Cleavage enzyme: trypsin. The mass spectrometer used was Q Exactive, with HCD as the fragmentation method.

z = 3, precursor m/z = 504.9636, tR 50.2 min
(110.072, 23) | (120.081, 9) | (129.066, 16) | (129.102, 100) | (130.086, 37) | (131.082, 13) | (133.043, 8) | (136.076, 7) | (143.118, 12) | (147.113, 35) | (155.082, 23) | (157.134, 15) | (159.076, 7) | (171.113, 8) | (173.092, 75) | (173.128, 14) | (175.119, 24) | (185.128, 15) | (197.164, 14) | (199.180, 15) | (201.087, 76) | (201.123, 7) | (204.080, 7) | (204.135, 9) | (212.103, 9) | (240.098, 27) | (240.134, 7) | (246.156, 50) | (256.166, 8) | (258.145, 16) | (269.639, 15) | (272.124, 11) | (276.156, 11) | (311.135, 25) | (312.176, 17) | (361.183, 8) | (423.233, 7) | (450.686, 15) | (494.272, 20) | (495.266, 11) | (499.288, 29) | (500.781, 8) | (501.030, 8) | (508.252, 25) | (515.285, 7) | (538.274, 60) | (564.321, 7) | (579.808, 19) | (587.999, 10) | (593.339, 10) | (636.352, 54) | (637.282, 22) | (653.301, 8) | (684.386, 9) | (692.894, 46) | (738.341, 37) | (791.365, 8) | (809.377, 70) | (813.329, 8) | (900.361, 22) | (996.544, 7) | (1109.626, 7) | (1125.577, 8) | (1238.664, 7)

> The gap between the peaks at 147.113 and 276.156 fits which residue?
Taking the difference yields 129.043, in agreement with glutamate (E), residue mass 129.043.

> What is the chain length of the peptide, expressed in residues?
Length: 12 residues.

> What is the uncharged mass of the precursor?
1511.869 Da, i.e. (m/z − 1.00728) × 3.

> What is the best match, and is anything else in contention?
1) KLIEQNRELLEK (0.99)

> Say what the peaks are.
147.11	y1 +K
276.16	y2 +E
515.29	y8^2+
579.81	y9^2+ +E
636.35	y10^2+ +I
692.89	y11^2+ +L
129.10	y1-18
130.09	y1-17
258.15	y2-18
684.39	y11-17^2+
499.29	p-17^3+

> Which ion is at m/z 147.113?
m/z 147.113 = y1; the last residue (K), charge 1+.